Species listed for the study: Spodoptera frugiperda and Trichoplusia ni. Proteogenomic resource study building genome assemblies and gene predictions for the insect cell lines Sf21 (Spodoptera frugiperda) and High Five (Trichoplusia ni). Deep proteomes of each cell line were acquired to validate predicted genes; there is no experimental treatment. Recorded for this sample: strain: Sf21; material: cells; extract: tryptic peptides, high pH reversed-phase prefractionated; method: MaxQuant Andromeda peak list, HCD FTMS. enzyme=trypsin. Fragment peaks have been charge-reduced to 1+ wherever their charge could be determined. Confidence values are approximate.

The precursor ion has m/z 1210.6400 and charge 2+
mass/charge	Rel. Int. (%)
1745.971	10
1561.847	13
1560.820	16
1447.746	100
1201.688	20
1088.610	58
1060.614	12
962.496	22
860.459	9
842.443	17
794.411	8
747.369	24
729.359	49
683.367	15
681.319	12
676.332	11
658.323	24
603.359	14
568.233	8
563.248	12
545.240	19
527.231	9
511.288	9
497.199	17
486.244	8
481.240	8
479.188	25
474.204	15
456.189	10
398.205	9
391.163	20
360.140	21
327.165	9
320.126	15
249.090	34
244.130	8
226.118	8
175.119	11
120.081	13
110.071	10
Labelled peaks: 360.140 [y3 +PED] | 497.199 [y4 +H] | 568.233 [y5 +A] | 681.319 [y6 +L] | 794.411 [y7 +L] | 962.496 [y9 +PA] | 1447.746 [y14] | 1560.820 [y15 +L] | 249.090 [b2 +M(ox)T] | 320.126 [b3 +A] | 391.163 [b4 +A] | 563.248 [b6 +TA] | 676.332 [b7 +L] | 747.369 [b8 +A] | 860.459 [b9 +I] | 479.188 [y4-H2O] | 327.165 [b4-CH4SO] | 474.204 [b5-H2O] | 545.240 [b6-H2O] | 658.323 [b7-H2O] | 683.367 [b8-CH4SO] | 729.359 [b8-H2O] | 842.443 [b9-H2O] | 226.118 [internal TAA-H2O] | 244.130 [internal TAA] | 603.359 [internal PALLAH] | 110.071 [imm H]
Shortlist: {"M(ox)TAATALAILPTLSSPALLAHPED": "99%"}
PTMs: oxidation on M1
Calculated monoisotopic mass: 2419.2669 Da
Mass error: -0.6 ppm
Bond coverage: 14 of 23
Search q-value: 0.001